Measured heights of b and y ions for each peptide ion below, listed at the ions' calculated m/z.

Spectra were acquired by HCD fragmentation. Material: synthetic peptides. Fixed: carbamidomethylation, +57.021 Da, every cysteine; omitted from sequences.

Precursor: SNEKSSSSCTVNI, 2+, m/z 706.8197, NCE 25
246.145, Intensität 100 [y2]
1167.495, Intensität 74 [b11]
1068.426, Intensität 28 [b10]
641.272, Intensität 27 [b12++]
584.251, Intensität 19 [b11++]
633.284, Intensität 18 [b6]
534.717, Intensität 17 [b10++]
967.379, Intensität 14 [b9]
720.316, Intensität 11 [b7]
807.348, Intensität 11 [b8]
345.213, Intensität 10 [y3]
202.082, Intensität 9 [b2]
331.125, Intensität 8 [b3]
606.282, Intensität 7 [y11++]
606.292, Intensität 7 [y5]
459.220, Intensität 7 [b4]
446.261, Intensität 6 [y4]
1281.538, Intensität 5 [b12]
1082.515, Intensität 5 [y10]
546.252, Intensität 5 [b5]
693.324, Intensität 4 [y6]
1211.557, Intensität 4 [y11]
132.102, Intensität 4 [y1]
954.420, Intensität 3 [y9]
484.193, Intensität 2 [b9++]
404.178, Intensität 2 [b8++]

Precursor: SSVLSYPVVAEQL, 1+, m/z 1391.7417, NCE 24
755.430, Intensität 100 [y7]
918.493, Intensität 16 [y8]
932.509, Intensität 16 [b9]
637.319, Intensität 12 [b6]
1260.647, Intensität 10 [b12]
1132.589, Intensität 10 [b11]
1003.546, Intensität 9 [b10]
833.440, Intensität 9 [b8]
1005.525, Intensität 7 [y9]
1118.609, Intensität 5 [y10]
559.309, Intensität 4 [y5]
734.372, Intensität 2 [b7]
474.256, Intensität 2 [b5]
387.224, Intensität 2 [b4]
460.240, Intensität 1 [y4]
1217.678, Intensität 1 [y11]
260.160, Intensität 1 [y2]
389.203, Intensität 1 [y3]
274.140, Intensität 1 [b3]

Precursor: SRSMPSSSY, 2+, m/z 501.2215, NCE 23
820.362, Intensität 100 [b8]
182.081, Intensität 74 [y1]
733.330, Intensität 68 [b7]
269.113, Intensität 56 [y2]
462.213, Intensität 44 [b4]
540.230, Intensität 33 [y5]
646.298, Intensität 32 [b6]
410.685, Intensität 17 [b8++]
356.145, Intensität 10 [y3]
323.652, Intensität 4 [b6++]
559.266, Intensität 4 [b5]
367.169, Intensität 3 [b7++]
244.140, Intensität 2 [b2]
443.177, Intensität 2 [y4]
331.172, Intensität 1 [b3]
758.303, Intensität 1 [y7]
280.136, Intensität 1 [b5++]
671.271, Intensität 1 [y6]

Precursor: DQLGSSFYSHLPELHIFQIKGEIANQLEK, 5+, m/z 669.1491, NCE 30
244.093, Intensität 100 [b2]
1054.081, Intensität 45 [y18++]
1001.526, Intensität 38 [y9]
703.056, Intensität 28 [y18+++]
759.420, Intensität 23 [y13++]
702.378, Intensität 23 [y6]
995.854, Intensität 22 [y26+++]
869.802, Intensität 21 [y22+++]
815.962, Intensität 21 [y14++]
815.448, Intensität 20 [y21+++]
815.462, Intensität 20 [y7]
627.691, Intensität 17 [y16+++]
884.491, Intensität 16 [y15++]
1110.623, Intensität 14 [y19++]
947.836, Intensität 13 [y24+++]
918.825, Intensität 12 [y23+++]
147.113, Intensität 11 [y1]
589.997, Intensität 11 [y15+++]
357.177, Intensität 11 [b3]
631.341, Intensität 9 [y5]
1129.621, Intensität 5 [y10]
565.314, Intensität 5 [y10++]
740.751, Intensität 4 [y19+++]
276.155, Intensität 3 [y2]

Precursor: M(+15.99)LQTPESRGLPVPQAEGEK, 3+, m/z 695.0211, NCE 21
797.415, Intensität 100 [y15++]
911.968, Intensität 99 [y17++]
565.287, Intensität 93 [b10++]
847.939, Intensität 86 [y16++]
954.489, Intensität 77 [y9]
758.368, Intensität 52 [y7]
477.748, Intensität 49 [y9++]
261.127, Intensität 42 [b2]
663.348, Intensität 36 [b12++]
389.185, Intensität 34 [b3]
490.233, Intensität 30 [b4]
1129.567, Intensität 21 [b10]
379.688, Intensität 19 [y7++]
684.367, Intensität 15 [y13++]
508.745, Intensität 13 [b9++]
613.814, Intensität 11 [b11++]
968.510, Intensität 8 [y18++]
904.454, Intensität 4 [b17++]
1325.688, Intensität 4 [b12]
857.436, Intensität 4 [y8]
1016.483, Intensität 3 [b9]
333.177, Intensität 2 [y3]
716.328, Intensität 2 [b6]
534.290, Intensität 2 [y10++]
480.234, Intensität 2 [b8++]
640.852, Intensität 2 [y12++]
147.113, Intensität 1 [y1]
875.943, Intensität 1 [b16++]
748.889, Intensität 1 [y14++]
276.155, Intensität 1 [y2]
661.315, Intensität 1 [y6]
1124.595, Intensität 1 [y11]

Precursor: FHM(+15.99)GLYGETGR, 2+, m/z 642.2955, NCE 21
999.456, Intensität 100 [y9]
285.135, Intensität 94 [b2]
568.761, Intensität 56 [y10++]
852.421, Intensität 49 [y8]
432.170, Intensität 27 [b3]
682.315, Intensität 17 [y6]
519.252, Intensität 17 [y5]
602.276, Intensität 14 [b5]
333.188, Intensität 13 [y3]
765.339, Intensität 11 [b6]
951.403, Intensität 8 [b8]

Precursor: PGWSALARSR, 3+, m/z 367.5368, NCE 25
502.275, Intensität 100 [y9++]
473.764, Intensität 27 [y8++]
380.725, Intensität 12 [y7++]
155.081, Intensität 4 [b2]
337.209, Intensität 2 [y6++]
175.119, Intensität 2 [y1]
760.442, Intensität 1 [y7]
341.161, Intensität 1 [b3]
262.151, Intensität 1 [y2]
499.230, Intensität 1 [b5]
489.289, Intensität 1 [y4]
602.373, Intensität 1 [y5]
301.690, Intensität 1 [y5++]
673.410, Intensität 1 [y6]
428.193, Intensität 1 [b4]
245.148, Intensität 1 [y4++]
418.252, Intensität 1 [y3]
420.230, Intensität 1 [b8++]
612.314, Intensität 1 [b6]
463.746, Intensität 1 [b9++]

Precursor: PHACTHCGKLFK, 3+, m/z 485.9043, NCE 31
611.297, Intensität 100 [y10++]
235.119, Intensität 81 [b2]
679.826, Intensität 80 [y11++]
147.113, Intensität 40 [y1]
752.412, Intensität 32 [y6]
294.181, Intensität 26 [y2]
655.300, Intensität 24 [b11++]
581.766, Intensität 18 [b10++]
575.778, Intensität 14 [y9++]
445.239, Intensität 14 [y7++]

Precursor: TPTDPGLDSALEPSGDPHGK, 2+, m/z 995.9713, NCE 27
788.884, Intensität 100 [y16++]
438.246, Intensität 63 [y4]
794.379, Intensität 61 [y8]
1576.760, Intensität 45 [y16]
415.182, Intensität 45 [b4]
1197.563, Intensität 25 [b12]
1553.697, Intensität 24 [b16]
1194.575, Intensität 15 [y12]
923.422, Intensität 14 [y9]
797.368, Intensität 13 [b8]
846.397, Intensität 12 [y17++]
1036.506, Intensität 12 [y10]
1309.602, Intensität 12 [y13]
955.437, Intensität 8 [b10]
682.341, Intensität 8 [b7]
896.921, Intensität 7 [y18++]

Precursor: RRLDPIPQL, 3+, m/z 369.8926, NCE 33
271.164, Intensität 100 [b4++]
376.232, Intensität 47 [b6++]
319.690, Intensität 28 [b5++]
541.320, Intensität 13 [b4]
132.102, Intensität 9 [y1]
424.759, Intensität 5 [b7++]
751.457, Intensität 2 [b6]
488.788, Intensität 2 [b8++]
638.373, Intensität 2 [b5]
313.210, Intensität 2 [b2]
157.108, Intensität 1 [b2++]
213.650, Intensität 1 [b3++]

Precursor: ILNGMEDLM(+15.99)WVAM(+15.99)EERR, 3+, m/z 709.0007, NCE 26
949.913, Intensität 100 [y15++]
892.892, Intensität 28 [y14++]
227.175, Intensität 27 [b2]
798.861, Intensität 20 [y12++]
1006.455, Intensität 16 [y16++]
864.381, Intensität 12 [y13++]
734.340, Intensität 9 [y11++]
676.826, Intensität 7 [y10++]
341.218, Intensität 4 [b3]
175.119, Intensität 1 [y1]
166.114, Intensität 1 [y2++]

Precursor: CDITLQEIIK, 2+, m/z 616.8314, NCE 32
276.065, Intensität 100 [b2]
844.514, Intensität 85 [y7]
957.598, Intensität 38 [y8]
743.466, Intensität 35 [y6]
389.149, Intensität 23 [b3]
630.382, Intensität 21 [y5]
147.113, Intensität 14 [y1]
260.197, Intensität 12 [y2]
1072.625, Intensität 12 [y9]
502.324, Intensität 11 [y4]
373.281, Intensität 10 [y3]
490.197, Intensität 7 [b4]
860.382, Intensität 3 [b7]
603.281, Intensität 1 [b5]
731.339, Intensität 1 [b6]
973.466, Intensität 1 [b8]

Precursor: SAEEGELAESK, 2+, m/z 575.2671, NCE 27
733.373, Intensität 100 [y7]
862.415, Intensität 86 [y8]
159.076, Intensität 77 [b2]
991.458, Intensität 72 [y9]
547.309, Intensität 40 [y5]
434.225, Intensität 38 [y4]
288.119, Intensität 36 [b3]
234.145, Intensität 26 [y2]
363.187, Intensität 24 [y3]
417.162, Intensität 15 [b4]
676.351, Intensität 13 [y6]
496.233, Intensität 13 [y9++]
147.113, Intensität 6 [y1]
531.751, Intensität 5 [y10++]
603.226, Intensität 4 [b6]
716.310, Intensität 4 [b7]
916.389, Intensität 3 [b9]
367.190, Intensität 3 [y7++]
1062.495, Intensität 2 [y10]
787.347, Intensität 2 [b8]
474.183, Intensität 2 [b5]

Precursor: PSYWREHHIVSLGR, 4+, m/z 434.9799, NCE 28
531.325, Intensität 100 [y5]
432.257, Intensität 99 [y4]
478.722, Intensität 29 [b7++]
518.276, Intensität 26 [y12+++]
365.170, Intensität 25 [b8+++]
391.238, Intensität 24 [y7++]
956.437, Intensität 21 [b7]
603.794, Intensität 16 [b9++]
402.865, Intensität 16 [b9+++]
644.409, Intensität 14 [y6]
175.119, Intensität 11 [y1]
345.224, Intensität 10 [y3]
232.140, Intensität 8 [y2]
185.092, Intensität 5 [b2]
695.379, Intensität 5 [y11++]
463.921, Intensität 4 [y11+++]
435.888, Intensität 4 [b10+++]
459.767, Intensität 3 [y8++]